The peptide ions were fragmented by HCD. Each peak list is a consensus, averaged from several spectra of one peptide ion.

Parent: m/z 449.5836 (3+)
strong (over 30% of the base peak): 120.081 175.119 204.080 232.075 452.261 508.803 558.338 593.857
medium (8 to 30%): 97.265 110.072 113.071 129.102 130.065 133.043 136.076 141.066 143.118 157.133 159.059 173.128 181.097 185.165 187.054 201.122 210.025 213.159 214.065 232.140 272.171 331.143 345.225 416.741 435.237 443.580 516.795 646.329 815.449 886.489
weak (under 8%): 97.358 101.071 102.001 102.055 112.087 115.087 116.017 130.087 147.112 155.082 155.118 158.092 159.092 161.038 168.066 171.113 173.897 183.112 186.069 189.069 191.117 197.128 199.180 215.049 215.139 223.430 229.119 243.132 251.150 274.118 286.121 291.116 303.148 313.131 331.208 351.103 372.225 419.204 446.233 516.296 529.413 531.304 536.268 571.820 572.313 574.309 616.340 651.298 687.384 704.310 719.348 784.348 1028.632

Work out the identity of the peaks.
  175.119 y1
  272.171 y2
  435.237 y3
  416.741 y7++
  452.261 y8++
  508.803 y9++
  558.338 y10++
  593.857 y11++
  232.075 b2
  331.143 b3
  158.092 y1-NH3
  574.309 y4-NH3
  815.449 y7-NH3
  886.489 y8-NH3
  214.065 b2-H2O
  313.131 b3-H2O
  133.043 a1
  204.080 a2
  303.148 a3
  443.580 precursor-H2O+++
  143.118 internal-AV-CO
  171.113 internal-AV
  185.165 internal-VI-CO
  213.159 internal-VI
  112.087 immonium R-NH3
  136.076 immonium Y

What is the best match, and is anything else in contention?
* C[Carbamidomethyl]AVIAGALRYPR (prob. 99%)

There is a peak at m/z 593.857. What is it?
The peak at m/z 593.857 is assigned to y11++, which represents the last 11 residues (AVIAGALRYPR), charge 2+.

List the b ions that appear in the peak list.
b2 and b3.

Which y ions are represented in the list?
y1, y2, y3, y7, y8, y9, y10 and y11.